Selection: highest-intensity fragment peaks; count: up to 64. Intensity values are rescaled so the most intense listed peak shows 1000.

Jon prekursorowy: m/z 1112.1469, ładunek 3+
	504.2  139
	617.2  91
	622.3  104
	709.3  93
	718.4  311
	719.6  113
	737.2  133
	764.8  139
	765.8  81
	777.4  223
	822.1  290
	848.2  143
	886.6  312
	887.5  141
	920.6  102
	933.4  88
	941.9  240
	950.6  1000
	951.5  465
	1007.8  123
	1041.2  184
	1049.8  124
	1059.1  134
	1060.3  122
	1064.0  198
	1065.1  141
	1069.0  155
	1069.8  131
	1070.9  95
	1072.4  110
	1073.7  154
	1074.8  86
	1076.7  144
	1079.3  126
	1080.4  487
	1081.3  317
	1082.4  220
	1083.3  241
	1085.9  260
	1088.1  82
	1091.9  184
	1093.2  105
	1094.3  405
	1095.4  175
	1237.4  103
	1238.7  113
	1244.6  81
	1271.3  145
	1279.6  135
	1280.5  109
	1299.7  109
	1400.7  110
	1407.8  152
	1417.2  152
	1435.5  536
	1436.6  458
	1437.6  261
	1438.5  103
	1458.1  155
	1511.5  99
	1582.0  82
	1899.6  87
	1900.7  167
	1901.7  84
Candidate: (+57.02)-AADAHVDAHYYEQNEQPTGTC(+57.02)AAC(+57.02)ITGGNR, 25%; alternatively AADAH(+57.02)VDAHYYEQNEQPTGTC(+57.02)AAC(+57.02)ITGGNR, 5%
Positional isomers that this scan does not fully resolve.
Neutral mass: 3333.419 Da
Labelled peaks (first sequence): 950.6 (b16^2), 1435.5 (y14), 1080.4 (a10), 1436.6 (y14 isotope), 886.6 (b15^2), 718.4 (y14^2), 822.1 (b14^2), 777.4 (y7), 1069.0 (b19-H2O^2), 848.2 (y8), 764.8 (b13^2), 504.2 (y5), 1279.6 (b23^2), 737.2 (b7), 1079.3 (y10), 1049.8 (b18^2), 1400.7 (b12), 1299.7 (y23^2), 622.3 (b6), 1237.4 (y12), 617.2 (y6), 1899.6 (b16)

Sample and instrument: Sample conditions: material: liver. The proteins had been digested by trypsin. The method of fragmentation was CID. Fragment m/z values are accurate only to about 0.5.